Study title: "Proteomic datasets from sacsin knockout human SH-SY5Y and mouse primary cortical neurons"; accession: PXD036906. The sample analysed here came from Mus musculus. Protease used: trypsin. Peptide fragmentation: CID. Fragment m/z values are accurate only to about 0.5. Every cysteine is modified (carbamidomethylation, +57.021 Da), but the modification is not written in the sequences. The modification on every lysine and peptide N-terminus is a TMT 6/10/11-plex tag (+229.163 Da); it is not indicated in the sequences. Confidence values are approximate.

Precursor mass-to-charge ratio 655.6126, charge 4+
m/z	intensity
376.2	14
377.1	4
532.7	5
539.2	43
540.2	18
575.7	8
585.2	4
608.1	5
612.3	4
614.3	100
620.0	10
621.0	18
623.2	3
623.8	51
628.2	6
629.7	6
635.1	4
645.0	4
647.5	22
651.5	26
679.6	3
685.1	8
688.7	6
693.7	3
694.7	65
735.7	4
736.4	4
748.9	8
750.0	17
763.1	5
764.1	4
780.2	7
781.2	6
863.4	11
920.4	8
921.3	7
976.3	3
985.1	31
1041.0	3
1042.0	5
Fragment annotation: 376.2: y1 +K; 539.2: y2 +Y; 750.0: b10^2+; 863.4: b12^2+ +PE; 920.4: b13^2+ +D; 614.3: b13^3+; 1041.0: b15^2+ +QL; 694.7: b15^3+; 748.9: b16^3+ +Y; 377.1: y1 M+1; 540.2: y2 M+1
Candidates, best first:
1) RDFQPVREQIPEDQLYK (prob. 98%)
Mods: only the fixed ones
Molecular formula: C112[13C]8H189N29[15N]2O34
Calculated monoisotopic mass: 2618.4222 Da
Precursor error: -0.4 ppm
Explained intensity: 52%
Source protein: Calcium-transporting ATPase (Atp2b3, Q0VF55)
Protein positions: 556-572
Order not fixed by the main ion series: R1-I10, P11-E12, Q14-L15